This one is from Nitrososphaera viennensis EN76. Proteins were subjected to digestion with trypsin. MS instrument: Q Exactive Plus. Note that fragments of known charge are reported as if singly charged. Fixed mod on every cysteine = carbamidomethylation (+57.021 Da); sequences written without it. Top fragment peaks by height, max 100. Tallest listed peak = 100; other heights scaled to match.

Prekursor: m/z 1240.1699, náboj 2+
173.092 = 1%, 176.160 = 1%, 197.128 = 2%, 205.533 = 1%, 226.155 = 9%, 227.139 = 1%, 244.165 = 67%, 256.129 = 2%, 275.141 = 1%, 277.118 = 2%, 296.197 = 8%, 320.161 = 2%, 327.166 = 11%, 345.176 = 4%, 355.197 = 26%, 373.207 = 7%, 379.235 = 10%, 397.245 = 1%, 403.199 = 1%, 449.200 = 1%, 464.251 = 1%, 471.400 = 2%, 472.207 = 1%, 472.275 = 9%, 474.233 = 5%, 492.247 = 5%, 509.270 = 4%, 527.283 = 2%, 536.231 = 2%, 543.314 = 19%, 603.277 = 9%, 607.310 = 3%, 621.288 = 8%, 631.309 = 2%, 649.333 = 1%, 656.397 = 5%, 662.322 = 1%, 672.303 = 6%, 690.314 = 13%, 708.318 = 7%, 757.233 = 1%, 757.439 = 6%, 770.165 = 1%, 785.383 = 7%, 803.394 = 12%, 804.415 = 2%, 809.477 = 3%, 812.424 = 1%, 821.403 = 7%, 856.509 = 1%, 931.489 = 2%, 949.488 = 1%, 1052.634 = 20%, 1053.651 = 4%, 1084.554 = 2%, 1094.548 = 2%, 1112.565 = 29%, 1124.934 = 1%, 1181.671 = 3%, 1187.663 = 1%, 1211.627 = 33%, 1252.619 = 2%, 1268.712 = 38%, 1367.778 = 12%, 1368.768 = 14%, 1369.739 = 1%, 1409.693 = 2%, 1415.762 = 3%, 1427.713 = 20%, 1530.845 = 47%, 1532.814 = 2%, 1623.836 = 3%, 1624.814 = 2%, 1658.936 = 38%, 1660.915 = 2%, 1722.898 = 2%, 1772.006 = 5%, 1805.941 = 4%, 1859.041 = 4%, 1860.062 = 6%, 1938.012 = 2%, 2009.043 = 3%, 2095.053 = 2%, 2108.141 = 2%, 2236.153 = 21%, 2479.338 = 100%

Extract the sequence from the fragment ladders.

The precursor, m/z 1240.1699 with charge state 2+, has neutral mass 2478.325 Da.

From a start of water plus a proton (19.018), the y ions read from the C-terminal end:
y2 244.165: +225.147 = a gap that fits K + P (order open)
y3 373.207: +129.042 = E
y4 472.275: +99.068 = V
y5 543.314: +71.039 = A
y6 656.397: +113.083 = L/I
y7 757.439: +101.042 = T
y8 856.509: +99.070 = V
y10 1052.634: +196.125 = a gap that fits P + V (order open)
y11 1181.671: +129.037 = E
y12 1268.712: +87.041 = S
y13 1367.778: +99.066 = V
y14 1530.845: +163.067 = Y
y15 1658.936: +128.091 = K
y16 1772.006: +113.070 = L/I
y17 1859.041: +87.035 = S
From the final y ion to the full peptide (MH+): 620.29 = a gap of unknown composition

b series from the N-terminal end, starting value H+ (1.007):
b2 173.092: +172.085 = a gap that fits A + T (order open)
b4 345.176: +172.084 = a gap that fits A + T (order open)
b5 492.247: +147.071 = F
b6 621.288: +129.041 = E
b7 708.318: +87.030 = S
b8 821.403: +113.085 = L/I
b9 949.488: +128.085 = K
b10 1112.565: +163.077 = Y
b11 1211.627: +99.062 = V
b13 1427.713: +216.086 = a gap that fits D + T, or E + S (order open)
b15 1623.836: +196.123 = a gap that fits P + V (order open)
b16 1722.898: +99.062 = V

Result: {172.085}{172.084}FESLKYVSE{196.123}VTLAVE{225.147}, incomplete where a mass is shown. Leu and Ile weigh the same, so both are written L.

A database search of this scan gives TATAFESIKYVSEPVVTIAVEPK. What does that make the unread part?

172.085: TA, 172.085 by calculation
172.084: TA, 172.085 by calculation
196.123: PV, 196.121 by calculation
225.147: PK, 225.148 by calculation
Total: 2478.326 Da calculated, 2478.325 Da from the precursor.

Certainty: 0.99
Matched peaks:
173.092 b2
197.128 internal PV
226.155 y2-H2O
227.139 y2-NH3
244.165 y2
256.129 b3-H2O
277.118 internal FE
296.197 internal PVV
320.161 internal TAF
327.166 b4-H2O
345.176 b4
355.197 y3-H2O
373.207 y3
397.245 internal PVVT
449.200 internal TAFE
464.251 a5
472.275 y4
474.233 b5-H2O
492.247 b5
543.314 y5
603.277 b6-H2O
621.288 b6
656.397 y6
690.314 b7-H2O
708.318 b7
757.439 y7
803.394 b8-H2O
812.424 b15^2
821.403 b8
856.509 y8
931.489 b9-H2O
949.488 b9
1052.634 y10
1094.548 b10-H2O
1112.565 b10
1181.671 y11
1211.627 b11
1268.712 y12
1367.778 y13
1409.693 b13-H2O
1427.713 b13
1530.845 y14
1623.836 b15
1658.936 y15
1722.898 b16
1772.006 y16
1805.941 b17-H2O
1859.041 y17
2236.153 b21
2479.338 prec